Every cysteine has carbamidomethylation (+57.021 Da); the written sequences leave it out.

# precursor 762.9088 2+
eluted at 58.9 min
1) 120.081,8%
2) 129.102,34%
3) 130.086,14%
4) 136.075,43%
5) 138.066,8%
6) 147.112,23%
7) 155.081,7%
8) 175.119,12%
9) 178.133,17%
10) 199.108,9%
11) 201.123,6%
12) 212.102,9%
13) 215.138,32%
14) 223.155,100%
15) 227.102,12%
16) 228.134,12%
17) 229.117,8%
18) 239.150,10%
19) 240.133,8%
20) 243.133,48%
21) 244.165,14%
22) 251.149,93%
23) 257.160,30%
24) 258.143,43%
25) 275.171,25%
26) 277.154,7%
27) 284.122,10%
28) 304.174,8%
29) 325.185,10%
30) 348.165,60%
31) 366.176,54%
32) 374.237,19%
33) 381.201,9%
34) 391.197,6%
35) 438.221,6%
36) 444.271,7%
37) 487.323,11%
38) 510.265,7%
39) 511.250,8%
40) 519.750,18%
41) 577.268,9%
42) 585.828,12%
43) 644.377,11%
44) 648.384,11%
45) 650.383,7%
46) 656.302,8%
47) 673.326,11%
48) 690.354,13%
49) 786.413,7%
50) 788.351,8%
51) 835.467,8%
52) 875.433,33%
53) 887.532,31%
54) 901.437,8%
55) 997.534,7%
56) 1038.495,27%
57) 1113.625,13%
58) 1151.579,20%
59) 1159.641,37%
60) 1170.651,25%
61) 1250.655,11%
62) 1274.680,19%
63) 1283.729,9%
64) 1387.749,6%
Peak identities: 147.112 [y1 +K], 275.171 [y2 +Q], 374.237 [y3 +V], 487.323 [y4 +L], 650.383 [y5 +Y], 835.467 [y7 +AN], 1159.641 [y10 +PNL], 1274.680 [y11 +D], 1387.749 [y12 +L], 251.149 [b2 +HL], 366.176 [b3 +D], 577.268 [b5 +PN], 690.354 [b6 +L], 381.201 [b7++ +A], 875.433 [b8 +N], 438.221 [b8++], 1038.495 [b9 +Y], 519.750 [b9++], 1151.579 [b10 +L], 1250.655 [b11 +V], 129.102 [y1-H2O], 130.086 [y1-NH3], 257.160 [y2-H2O], 258.143 [y2-NH3], 348.165 [b3-H2O], 673.326 [b6-NH3], 223.155 [a2], 201.123 [int. LD-CO], 212.102 [int. PN], 228.134 [int. NL], 229.117 [int. LD], 277.154 [int. YL], 325.185 [int. PNL], 391.197 [int. NYL], 510.265 [int. PNLAN], 136.075 [imm. Y]
Peptide: HLDPNLANYLVQK
Estimated confidence: 0.99
Mods: none | Formula: C69H109N19O20 | Theoretical neutral mass: 1523.8096 Da | Bond coverage: 11 of 12 | From protein: Histone-lysine N-methyltransferase SUV39H1 (Suv39h1, O54864) | Protein positions: 109-121 | Neutral mass: 1523.803 Da

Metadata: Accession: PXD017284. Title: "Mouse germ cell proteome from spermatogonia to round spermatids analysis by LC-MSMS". The sample analysed here came from Mus musculus. Recorded for this sample: material: male germ cells; fraction: fraction 4. Protease: trypsin. Fragment spectra were generated by HCD and measured on Q Exactive HF.